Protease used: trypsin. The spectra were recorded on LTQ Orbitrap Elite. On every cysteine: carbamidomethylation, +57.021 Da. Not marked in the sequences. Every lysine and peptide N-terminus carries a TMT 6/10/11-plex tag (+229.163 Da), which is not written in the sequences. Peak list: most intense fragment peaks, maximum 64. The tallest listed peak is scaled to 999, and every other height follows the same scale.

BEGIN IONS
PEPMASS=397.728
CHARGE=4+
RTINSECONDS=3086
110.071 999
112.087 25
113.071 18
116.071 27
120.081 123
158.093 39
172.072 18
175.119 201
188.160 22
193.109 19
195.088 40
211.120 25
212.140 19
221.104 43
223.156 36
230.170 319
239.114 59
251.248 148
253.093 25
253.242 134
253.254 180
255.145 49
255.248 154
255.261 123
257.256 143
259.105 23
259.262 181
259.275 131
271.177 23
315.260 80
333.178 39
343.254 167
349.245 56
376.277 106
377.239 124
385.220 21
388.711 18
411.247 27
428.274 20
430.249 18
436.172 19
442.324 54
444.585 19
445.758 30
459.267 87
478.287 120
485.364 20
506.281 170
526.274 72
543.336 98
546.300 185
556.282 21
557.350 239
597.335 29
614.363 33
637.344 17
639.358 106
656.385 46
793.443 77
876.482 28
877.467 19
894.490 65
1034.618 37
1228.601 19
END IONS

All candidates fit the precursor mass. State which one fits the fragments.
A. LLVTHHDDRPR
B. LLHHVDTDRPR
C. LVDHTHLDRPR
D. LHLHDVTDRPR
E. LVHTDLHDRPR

C = LVDHTHLDRPR.

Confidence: firm, 99%
Annotation: 175.119 y_1; 428.274 y_3; 656.385 y_5; 793.443 y_6; 894.490 y_7; 343.254 b_1; 442.324 b_2; 557.350 b_3; 158.093 y_1-NH3; 255.145 y_2-NH3; 411.247 y_3-NH3; 526.274 y_4-NH3; 639.358 y_5-NH3; 388.711 y_6-NH3++; 876.482 y_7-H2O; 877.467 y_7-NH3; 315.260 a_1; 211.120 internal-HT-CO; 221.104 internal-HT-H2O; 239.114 internal-HT; 253.093 internal-DH; 385.220 internal-LDR; 110.071 H immonium; 112.087 R-NH3 immonium; 230.170 intact tag